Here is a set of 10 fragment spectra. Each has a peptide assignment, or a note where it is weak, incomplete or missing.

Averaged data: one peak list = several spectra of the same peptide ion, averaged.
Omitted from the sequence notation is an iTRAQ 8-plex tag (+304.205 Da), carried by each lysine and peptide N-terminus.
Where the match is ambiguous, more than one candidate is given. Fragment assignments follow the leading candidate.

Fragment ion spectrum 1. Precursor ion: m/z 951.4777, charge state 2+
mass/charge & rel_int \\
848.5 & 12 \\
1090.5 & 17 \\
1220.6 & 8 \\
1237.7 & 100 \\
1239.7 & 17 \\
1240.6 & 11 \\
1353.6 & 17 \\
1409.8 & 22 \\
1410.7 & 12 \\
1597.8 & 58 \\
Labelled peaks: 848.5 y7; 1090.5 y10 +GGQ; 1237.7 y11 +F; 1409.8 y13 +GD; 1240.6 b9; 1353.6 b10 +L; 1220.6 y11-NH3; 1410.7 y13 M+1
Peptide call: GMGDFGGQWLSSVTR
How sure: 0.90
Other possibilities: none in contention
Order taken from the database: G1-M2, G3-D4, G6-Q8, S11-R15

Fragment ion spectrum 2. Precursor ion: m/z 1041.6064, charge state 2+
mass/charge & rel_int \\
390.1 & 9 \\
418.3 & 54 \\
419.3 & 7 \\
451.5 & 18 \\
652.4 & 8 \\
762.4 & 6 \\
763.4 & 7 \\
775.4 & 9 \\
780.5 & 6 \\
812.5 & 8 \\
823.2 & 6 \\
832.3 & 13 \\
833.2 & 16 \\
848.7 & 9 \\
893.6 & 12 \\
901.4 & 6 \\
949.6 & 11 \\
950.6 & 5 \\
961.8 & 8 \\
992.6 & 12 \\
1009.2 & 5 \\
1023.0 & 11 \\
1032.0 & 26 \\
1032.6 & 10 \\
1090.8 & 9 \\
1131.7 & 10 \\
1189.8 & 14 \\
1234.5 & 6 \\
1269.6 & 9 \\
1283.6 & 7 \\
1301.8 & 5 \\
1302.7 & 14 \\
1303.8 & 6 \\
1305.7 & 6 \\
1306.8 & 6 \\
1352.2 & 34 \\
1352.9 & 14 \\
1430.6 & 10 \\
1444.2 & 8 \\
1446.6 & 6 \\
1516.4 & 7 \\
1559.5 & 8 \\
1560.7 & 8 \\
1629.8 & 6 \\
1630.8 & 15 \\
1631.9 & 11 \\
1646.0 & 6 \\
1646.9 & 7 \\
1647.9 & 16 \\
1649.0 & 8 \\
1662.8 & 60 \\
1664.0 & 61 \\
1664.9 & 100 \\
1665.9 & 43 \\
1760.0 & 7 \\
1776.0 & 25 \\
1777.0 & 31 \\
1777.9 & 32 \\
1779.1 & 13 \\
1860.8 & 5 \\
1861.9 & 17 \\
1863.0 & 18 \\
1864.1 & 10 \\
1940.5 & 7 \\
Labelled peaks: 451.5 y1 +K; 652.4 y3 +SN; 780.5 y4 +Q; 893.6 y5 +L; 992.6 y6 +V; 1664.9 y12; 833.2 y12(2+); 418.3 b1 +L; 1090.8 b7; 1189.8 b8 +V; 1302.7 b9 +L; 1631.9 b12 +QSN; 762.4 y4-H2O; 763.4 y4-NH3; 775.4 y11-H2O(2+); 1647.9 y12-NH3; 1032.6 precursor-H2O(2+); 419.3 b1 M+1; 1303.8 b9 M+1; 1649.0 y12-NH3 M+1; 1665.9 y12 M+1
Peptide call: LPFGEIEVLQSNK
How sure: 0.99
Other possibilities: none in contention
Order taken from the database: P2-E7, S11-N12

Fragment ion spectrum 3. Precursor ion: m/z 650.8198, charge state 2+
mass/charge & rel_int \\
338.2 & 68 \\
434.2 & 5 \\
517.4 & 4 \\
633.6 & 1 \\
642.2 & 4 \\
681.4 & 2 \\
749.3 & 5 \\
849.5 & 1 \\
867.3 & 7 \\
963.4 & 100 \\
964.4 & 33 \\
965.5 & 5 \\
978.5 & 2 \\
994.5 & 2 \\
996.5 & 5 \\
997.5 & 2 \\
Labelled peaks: 338.2 y2 +YR; 867.3 y7; 434.2 b1 +E; 749.3 b4 +GEE; 963.4 b6 +VD; 964.4 b6 M+1
Peptide call: EGEEVDYR
How sure: 0.98
Other possibilities: none in contention
Order taken from the database: G2-E4, V5-D6, Y7-R8

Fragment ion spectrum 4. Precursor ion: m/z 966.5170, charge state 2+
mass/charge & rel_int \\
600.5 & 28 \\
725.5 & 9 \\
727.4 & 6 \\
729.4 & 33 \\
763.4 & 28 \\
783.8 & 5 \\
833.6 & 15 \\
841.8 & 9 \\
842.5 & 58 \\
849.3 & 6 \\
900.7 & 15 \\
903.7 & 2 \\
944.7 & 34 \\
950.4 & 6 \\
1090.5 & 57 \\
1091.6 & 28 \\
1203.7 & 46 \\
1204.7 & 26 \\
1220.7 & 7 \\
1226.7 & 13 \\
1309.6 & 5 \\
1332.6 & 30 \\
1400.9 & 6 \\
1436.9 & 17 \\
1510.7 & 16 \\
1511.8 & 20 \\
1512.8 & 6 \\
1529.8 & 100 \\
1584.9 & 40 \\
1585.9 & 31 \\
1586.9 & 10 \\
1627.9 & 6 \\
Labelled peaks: 763.4 y7; 1090.5 y10 +TPE; 1332.6 y12 +LE; 600.5 b3 +VPV; 842.5 b5 +LE; 1226.7 b9; 1436.9 b11 +PI; 1510.7 y14-H2O; 1511.8 y14-NH3; 1091.6 y10 M+1; 1512.8 y14-NH3 M+1
Peptide call: VPVLETPEGPIFESN
How sure: 0.90
Other possibilities: none in contention
Order taken from the database: V1-V3, L4-E5, T6-E8, P10-I11, F12-N15

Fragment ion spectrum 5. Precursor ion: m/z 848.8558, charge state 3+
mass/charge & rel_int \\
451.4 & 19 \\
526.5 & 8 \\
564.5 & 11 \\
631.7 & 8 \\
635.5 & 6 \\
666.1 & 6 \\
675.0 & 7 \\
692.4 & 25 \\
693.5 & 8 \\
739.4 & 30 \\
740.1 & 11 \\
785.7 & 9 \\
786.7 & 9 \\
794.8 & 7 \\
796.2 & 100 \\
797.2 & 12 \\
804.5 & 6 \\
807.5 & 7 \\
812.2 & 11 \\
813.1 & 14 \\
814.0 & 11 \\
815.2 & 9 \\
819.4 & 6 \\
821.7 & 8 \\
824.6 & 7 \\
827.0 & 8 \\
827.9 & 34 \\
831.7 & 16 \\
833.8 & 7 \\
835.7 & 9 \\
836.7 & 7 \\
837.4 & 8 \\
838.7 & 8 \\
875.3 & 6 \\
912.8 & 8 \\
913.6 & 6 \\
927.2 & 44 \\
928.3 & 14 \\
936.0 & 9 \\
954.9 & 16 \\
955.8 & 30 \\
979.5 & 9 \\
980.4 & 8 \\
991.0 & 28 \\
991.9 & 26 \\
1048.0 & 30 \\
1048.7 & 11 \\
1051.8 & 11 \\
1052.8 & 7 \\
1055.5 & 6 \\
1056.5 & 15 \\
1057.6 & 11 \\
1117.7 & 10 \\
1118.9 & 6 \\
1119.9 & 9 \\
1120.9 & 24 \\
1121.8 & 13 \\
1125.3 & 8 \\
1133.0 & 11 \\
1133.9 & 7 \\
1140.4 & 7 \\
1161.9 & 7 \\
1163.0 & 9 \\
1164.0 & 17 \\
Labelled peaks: 451.4 y1 +K; 564.5 y2 +L; 635.5 y3 +A; 692.4 y4 +G; 1051.8 b4; 526.5 b4(2+); 631.7 b6(2+) +PL; 675.0 b7(2+) +S; 739.4 b8(2+) +E; 796.2 b9(2+) +L; 927.2 b11(2+) +VY; 955.8 b12(2+) +G; 991.0 b13(2+) +A; 1048.0 b14(2+) +L; 666.1 b7-H2O(2+); 693.5 y4 M+1; 1052.8 b4 M+1
Peptide call: KTNVPLSELVYGALK
How sure: 0.99
Other possibilities: none in contention
Order taken from the database: K1-V4, P5-L6, V10-Y11

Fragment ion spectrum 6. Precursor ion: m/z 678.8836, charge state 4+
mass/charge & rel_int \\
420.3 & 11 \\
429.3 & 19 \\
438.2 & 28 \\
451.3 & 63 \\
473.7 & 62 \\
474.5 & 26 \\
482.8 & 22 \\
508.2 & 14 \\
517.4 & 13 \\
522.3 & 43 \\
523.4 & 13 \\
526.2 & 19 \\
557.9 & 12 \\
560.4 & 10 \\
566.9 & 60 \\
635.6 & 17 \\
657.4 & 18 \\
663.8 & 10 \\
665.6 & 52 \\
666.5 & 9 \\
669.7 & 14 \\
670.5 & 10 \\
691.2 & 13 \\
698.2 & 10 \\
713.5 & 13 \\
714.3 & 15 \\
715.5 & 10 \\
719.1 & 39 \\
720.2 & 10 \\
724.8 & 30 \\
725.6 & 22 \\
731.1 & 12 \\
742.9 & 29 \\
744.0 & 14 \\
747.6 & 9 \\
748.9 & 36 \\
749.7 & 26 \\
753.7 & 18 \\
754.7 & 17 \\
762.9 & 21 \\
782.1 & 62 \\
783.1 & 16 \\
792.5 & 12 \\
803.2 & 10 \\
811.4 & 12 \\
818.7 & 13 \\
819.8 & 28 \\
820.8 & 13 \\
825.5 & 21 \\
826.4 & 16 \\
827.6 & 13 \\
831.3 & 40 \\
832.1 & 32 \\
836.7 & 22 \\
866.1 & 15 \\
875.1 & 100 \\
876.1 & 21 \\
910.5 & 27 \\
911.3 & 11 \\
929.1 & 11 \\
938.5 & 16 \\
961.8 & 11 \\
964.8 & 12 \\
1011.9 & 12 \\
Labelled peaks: 451.3 y1 +K; 522.3 y2 +A; 635.6 y3 +I; 724.8 y11(2+); 782.1 y12(2+) +D; 831.3 y13(2+) +V; 875.1 y14(2+) +S; 910.5 y15(2+) +A; 1011.9 y17(2+) +TT; 792.5 b5; 523.4 y2 M+1
Peptide call: ATTLTTASVDDAAVIDDLIAK
How sure: 0.99
Other possibilities: none in contention
Order taken from the database: A1-L4, D11-L18

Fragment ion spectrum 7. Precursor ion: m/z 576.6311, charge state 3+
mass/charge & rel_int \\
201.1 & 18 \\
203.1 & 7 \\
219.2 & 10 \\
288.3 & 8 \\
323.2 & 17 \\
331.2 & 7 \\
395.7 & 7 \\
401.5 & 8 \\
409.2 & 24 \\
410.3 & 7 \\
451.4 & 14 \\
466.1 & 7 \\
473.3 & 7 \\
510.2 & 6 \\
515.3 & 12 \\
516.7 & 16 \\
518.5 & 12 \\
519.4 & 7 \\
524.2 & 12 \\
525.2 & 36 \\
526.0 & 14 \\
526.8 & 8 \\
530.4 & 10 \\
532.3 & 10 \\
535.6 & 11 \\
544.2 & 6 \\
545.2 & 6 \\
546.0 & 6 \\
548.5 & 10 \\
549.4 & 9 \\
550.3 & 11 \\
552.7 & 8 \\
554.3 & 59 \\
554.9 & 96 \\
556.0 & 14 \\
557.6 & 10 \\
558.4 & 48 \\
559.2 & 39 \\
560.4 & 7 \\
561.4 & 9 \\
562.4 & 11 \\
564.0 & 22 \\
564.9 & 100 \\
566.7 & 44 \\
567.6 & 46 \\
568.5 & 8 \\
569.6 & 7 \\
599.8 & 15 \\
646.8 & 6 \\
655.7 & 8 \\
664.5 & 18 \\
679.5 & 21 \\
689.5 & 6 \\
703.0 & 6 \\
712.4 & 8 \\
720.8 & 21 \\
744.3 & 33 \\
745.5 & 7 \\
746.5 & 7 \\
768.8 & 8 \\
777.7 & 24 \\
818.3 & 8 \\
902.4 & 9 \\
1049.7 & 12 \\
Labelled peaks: 288.3 y2 +LR; 201.1 y3(2+) +I; 530.4 y4 +E; 902.4 y7 +ENE; 1049.7 y8 +M(+15.99); 525.2 y8(2+); 679.5 b4; 535.6 b7(2+) +M(+15.99)EN; 599.8 b8(2+) +E; 664.5 b9(2+) +E; 720.8 b10(2+) +I; 777.7 b11(2+) +L; 562.4 b3-H2O
Peptide call: SSTVM(+15.99)ENEEILR
How sure: 0.90
Other possibilities: none in contention
Order taken from the database: S1-V4, E6-N7

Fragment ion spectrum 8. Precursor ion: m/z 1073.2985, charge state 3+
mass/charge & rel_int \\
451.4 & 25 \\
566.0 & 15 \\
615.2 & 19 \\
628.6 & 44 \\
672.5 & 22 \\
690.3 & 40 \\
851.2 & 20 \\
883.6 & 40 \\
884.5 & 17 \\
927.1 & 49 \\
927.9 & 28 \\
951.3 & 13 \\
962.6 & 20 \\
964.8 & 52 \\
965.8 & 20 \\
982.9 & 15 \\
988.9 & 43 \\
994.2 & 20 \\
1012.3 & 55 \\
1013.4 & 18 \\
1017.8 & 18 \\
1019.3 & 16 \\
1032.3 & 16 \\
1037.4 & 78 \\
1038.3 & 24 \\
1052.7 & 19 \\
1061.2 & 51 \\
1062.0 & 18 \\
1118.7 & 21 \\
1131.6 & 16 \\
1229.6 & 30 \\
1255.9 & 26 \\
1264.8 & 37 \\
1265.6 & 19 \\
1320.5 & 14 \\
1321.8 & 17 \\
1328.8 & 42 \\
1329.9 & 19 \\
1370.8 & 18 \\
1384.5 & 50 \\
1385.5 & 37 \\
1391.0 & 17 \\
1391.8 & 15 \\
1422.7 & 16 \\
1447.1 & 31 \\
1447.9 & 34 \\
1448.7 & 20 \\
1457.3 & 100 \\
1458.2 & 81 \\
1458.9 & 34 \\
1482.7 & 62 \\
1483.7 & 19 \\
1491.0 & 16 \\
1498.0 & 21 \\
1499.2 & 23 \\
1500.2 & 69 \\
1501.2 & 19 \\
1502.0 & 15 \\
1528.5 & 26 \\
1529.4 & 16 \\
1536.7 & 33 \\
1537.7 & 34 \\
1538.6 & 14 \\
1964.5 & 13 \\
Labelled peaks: 451.4 y1 +K; 883.6 y2 +K; 628.6 y6(2+); 1370.8 y7 +D; 1264.8 y18(2+); 1321.8 y19(2+) +L; 690.3 b4; 566.0 b8(2+); 1229.6 b9 +V; 1328.8 b10 +V; 1017.8 b17(2+); 1118.7 b19(2+) +TT; 1384.5 b21(2+) +VK; 1255.9 y18-H2O(2+) or y6; 884.5 y2 M+1; 1329.9 b10 M+1
Peptide call: ANSLPTELVVGTTFLDATTVKK
How sure: 0.99
Other possibilities: none in contention
Order taken from the database: A1-S3, P5-L8, G11-L15

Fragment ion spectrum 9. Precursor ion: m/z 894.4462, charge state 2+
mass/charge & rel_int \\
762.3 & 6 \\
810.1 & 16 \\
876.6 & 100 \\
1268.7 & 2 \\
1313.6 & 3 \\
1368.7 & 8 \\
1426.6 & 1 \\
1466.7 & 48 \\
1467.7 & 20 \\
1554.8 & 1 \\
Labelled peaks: 1313.6 y12; 1426.6 y13 +I; 1268.7 b9; 1466.7 b11 +VV; 1467.7 b11 M+1
Peptide call: GILGYTEDDVVSTD
How sure: 0.90
Other possibilities: none in contention
Order taken from the database: L3-D9, S12-D14

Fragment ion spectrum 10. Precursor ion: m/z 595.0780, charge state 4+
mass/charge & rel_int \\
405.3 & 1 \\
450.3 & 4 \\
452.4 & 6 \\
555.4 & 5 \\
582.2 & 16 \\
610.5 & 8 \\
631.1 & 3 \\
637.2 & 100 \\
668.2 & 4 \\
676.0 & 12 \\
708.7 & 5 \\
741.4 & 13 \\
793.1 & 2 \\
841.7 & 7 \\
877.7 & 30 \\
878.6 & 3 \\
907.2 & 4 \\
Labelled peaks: 877.7 y13(2+); 610.5 b9-H2O(2+); 676.0 b10-H2O(2+); 741.4 b11-H2O(2+); 841.7 b13-H2O(2+); 582.2 b8-H2O(2+) or b8-NH3(2+)
Peptide call: AFTPTQVMGMMLSNLK
How sure: 0.60
Other possibilities: none in contention

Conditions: Biological source: Arabidopsis thaliana. Fragmentation | CID. Expect fragment mass errors of up to 0.5 m/z.